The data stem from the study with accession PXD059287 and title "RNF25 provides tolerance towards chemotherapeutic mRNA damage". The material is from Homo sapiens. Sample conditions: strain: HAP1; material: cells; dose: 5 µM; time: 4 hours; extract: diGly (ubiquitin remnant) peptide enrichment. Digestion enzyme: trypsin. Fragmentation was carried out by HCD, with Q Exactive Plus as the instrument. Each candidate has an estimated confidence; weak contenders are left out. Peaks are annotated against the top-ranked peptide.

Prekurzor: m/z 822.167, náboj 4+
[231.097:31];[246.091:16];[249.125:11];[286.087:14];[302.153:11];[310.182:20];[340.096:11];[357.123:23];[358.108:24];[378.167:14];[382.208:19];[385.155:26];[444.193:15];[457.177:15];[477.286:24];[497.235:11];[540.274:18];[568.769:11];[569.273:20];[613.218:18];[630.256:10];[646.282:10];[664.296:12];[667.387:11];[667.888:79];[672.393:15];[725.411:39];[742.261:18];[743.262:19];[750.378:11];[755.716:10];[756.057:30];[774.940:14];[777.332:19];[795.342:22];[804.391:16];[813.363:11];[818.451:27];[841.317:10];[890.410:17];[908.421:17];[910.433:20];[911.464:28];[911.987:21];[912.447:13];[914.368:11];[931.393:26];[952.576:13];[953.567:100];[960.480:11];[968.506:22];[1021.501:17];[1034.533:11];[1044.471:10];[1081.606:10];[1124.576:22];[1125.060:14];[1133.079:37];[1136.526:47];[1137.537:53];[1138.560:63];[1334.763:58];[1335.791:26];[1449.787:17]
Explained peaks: 953.57 -> y8 | 667.89 -> y12^2 | 1334.76 -> y12 | 725.41 -> y13^2 | 1133.08 -> y21^2 | 231.10 -> b2 | 818.45 -> y15^2 | 477.29 -> y8^2 | 795.34 -> b7 | 968.51 -> y18^2 | 1124.58 -> y21-17^2 | 310.18 -> y2 | 382.21 -> internal-PVGQ | 777.33 -> b7-18 | 540.27 -> y4 | 1021.50 -> b9 | 908.42 -> b8 | 1449.79 -> y13 | 890.41 -> b8-18 | 246.09 -> internal-MN | 444.19 -> internal-PTMN | 672.39 -> y5 | 378.17 -> b3 | 774.94 -> y14^2 | 664.30 -> b6 | 249.13 -> internal-FT | 302.15 -> internal-GMI | 646.28 -> b6-18 | 630.26 -> internal-PTMNGE | 755.72 -> y21^3
Best match: TEFTQGMILPTMNGESVDPVGQPALK(+4)TEER(+6), probability 0.99
Elemental formula: C134[13C]6H223[2H]4N37O49S2
Calculated mass: 3284.6302 Da
Intensity explained: 52%
Bonds covered: 15 of 29
Species: Homo sapiens
Observed mass: 3284.639 Da